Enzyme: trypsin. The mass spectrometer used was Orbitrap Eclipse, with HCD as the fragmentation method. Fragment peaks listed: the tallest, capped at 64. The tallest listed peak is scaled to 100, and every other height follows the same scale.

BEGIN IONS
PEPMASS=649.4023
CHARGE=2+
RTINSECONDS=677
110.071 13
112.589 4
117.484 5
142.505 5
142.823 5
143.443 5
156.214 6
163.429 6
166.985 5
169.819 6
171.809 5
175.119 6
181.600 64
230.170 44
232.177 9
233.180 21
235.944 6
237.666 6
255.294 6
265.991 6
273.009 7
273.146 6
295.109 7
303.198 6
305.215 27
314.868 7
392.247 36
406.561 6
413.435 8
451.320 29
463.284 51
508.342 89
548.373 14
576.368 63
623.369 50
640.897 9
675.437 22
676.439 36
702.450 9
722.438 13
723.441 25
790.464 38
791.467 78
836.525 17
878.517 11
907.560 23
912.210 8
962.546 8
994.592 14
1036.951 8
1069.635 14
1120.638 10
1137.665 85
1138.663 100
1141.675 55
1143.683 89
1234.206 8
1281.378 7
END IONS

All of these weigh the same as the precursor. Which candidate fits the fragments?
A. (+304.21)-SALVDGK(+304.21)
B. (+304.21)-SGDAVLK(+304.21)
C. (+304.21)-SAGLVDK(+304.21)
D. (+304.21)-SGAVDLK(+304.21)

Final answer: A, (+304.21)-SALVDGK(+304.21). Matching the b and y ions to the spectrum gives 9 for A, 2 for B, 3 for C and 2 for D.

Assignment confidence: very high
Assignments: y2 at 508.34, b3 at 576.37, b2 at 463.28, y3 at 623.37, b5 at 790.46, b1 at 392.25, y1 at 451.32, cleaved tag at 305.22, b4 at 675.44, a3 at 548.37, y4 at 722.44